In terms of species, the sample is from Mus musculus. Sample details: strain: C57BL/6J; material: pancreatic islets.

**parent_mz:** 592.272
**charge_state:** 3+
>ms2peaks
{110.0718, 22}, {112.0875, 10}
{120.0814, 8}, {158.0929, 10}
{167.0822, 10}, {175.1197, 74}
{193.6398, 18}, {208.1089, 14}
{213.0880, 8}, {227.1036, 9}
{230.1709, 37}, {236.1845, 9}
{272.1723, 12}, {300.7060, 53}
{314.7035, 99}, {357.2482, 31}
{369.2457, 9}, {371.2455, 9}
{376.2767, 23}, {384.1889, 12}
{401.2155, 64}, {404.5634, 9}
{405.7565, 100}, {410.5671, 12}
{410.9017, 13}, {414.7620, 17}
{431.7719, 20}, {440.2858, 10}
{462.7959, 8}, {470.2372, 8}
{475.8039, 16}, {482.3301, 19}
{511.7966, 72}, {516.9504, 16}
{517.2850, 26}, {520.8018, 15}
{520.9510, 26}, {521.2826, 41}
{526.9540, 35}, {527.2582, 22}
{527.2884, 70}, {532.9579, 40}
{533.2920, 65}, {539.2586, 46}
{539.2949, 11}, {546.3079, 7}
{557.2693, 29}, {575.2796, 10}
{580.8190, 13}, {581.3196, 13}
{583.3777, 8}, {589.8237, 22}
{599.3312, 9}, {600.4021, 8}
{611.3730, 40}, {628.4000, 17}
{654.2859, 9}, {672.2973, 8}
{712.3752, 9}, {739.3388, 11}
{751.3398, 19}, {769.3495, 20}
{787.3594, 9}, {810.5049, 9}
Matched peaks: imm. R-NH3 at 112.0875; y1-NH3 at 158.0929; y1 at 175.1197; b1++ at 193.6398; internal PD at 213.0880; internal PE at 227.1036; intact tag at 230.1709; b3++ at 314.7035; b4++ at 371.2455; y3-NH3 at 384.1889; y3 at 401.2155; b5-H3PO4++ at 405.7565; y4-H3PO4 at 470.2372; b2-NH3 at 482.3301; b7-H3PO4++ at 511.7966; y5-H3PO4 at 557.2693; a3 at 600.4021; b3-NH3 at 611.3730; b3 at 628.4000; y6-H3PO4 at 672.2973; y7-H3PO4 at 769.3495; b5-H3PO4 at 810.5049
Peptide candidates:
1. (+229.16)-RLEIS(+79.97)PDSS(+79.97)PER, 95%
PTMs: a TMT 6/10/11-plex tag on the N-terminus, phosphorylation on S5 and phosphorylation on S9
Molecular formula: C65[13C]4H118N19[15N]O30P2
Backbone bonds with an ion: 5 of 11
Source protein: Plakophilin-2 (Pkp2, Q9CQ73)
Species: Mus musculus
Residues whose order the peaks leave open: L2-E3, S5-S9, P10-E11